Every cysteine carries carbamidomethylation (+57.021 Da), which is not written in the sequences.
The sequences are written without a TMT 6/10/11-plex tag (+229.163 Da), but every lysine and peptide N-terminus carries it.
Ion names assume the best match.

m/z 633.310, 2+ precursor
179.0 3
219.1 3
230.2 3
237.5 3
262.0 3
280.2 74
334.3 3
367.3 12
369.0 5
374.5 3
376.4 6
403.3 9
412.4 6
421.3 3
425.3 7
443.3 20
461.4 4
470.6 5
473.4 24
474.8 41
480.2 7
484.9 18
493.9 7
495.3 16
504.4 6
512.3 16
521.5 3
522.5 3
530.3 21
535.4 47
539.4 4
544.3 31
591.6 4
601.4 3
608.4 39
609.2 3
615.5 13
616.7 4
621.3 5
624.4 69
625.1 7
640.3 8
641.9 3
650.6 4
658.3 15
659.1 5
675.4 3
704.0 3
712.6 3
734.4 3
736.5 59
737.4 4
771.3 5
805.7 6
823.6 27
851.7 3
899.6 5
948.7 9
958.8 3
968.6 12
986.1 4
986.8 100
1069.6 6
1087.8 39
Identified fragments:
| m/z | ion |
|---|---|
| 179.0 | y1 |
| 280.2 | y2 |
| 367.3 | b1 |
| 425.3 | y3-H2O |
| 443.3 | y3 |
| 484.9 | b6-H2O²⁺ |
| 495.3 | b2 |
| 512.3 | y4-H2O |
| 530.3 | y4 |
| 544.3 | b7²⁺ |
| 591.6 | b3-NH3 |
| 608.4 | b3 |
| 624.4 | parent-H2O²⁺ |
| 640.3 | y5-H2O |
| 658.3 | y5 |
| 736.5 | b4 |
| 737.4 | b4+i |
| 771.3 | y6 |
| 805.7 | b5-H2O |
| 823.6 | b5 |
| 899.6 | y7 |
| 968.6 | b6-H2O |
| 986.8 | b6 |
| 1069.6 | b7-H2O |
| 1087.8 | b7 |
Peptide call: HQIQSYTC (high, 99%)
Modified residues: only the fixed ones
Calculated monoisotopic mass: 1264.6073 Da
From protein: Desmin (Des, P31001)
Taxon: Mus musculus
Cleavage: one end was not made by the enzyme
Residues the ladder does not order: none

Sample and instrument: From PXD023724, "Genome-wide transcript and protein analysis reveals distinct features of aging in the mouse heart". In terms of species, the sample is from Mus musculus. Whole hearts lysed in SDS buffer, reduced/alkylated, methanol/chloroform precipitated, Lys-C/trypsin digested, TMT 10-plex labelled, basic reversed-phase fractionated into 24 fractions, LC-MS/MS on Orbitrap Fusion. Experimental condition: strain: Diversity Outbred; material: heart; mixed in run: 10 mice of ages 6, 12 and 18 months, both sexes. Proteolysis: trypsin. Spectra were acquired by CID fragmentation; the instrument was Orbitrap Fusion. Fragment masses are of low resolution, good to about 0.5 m/z.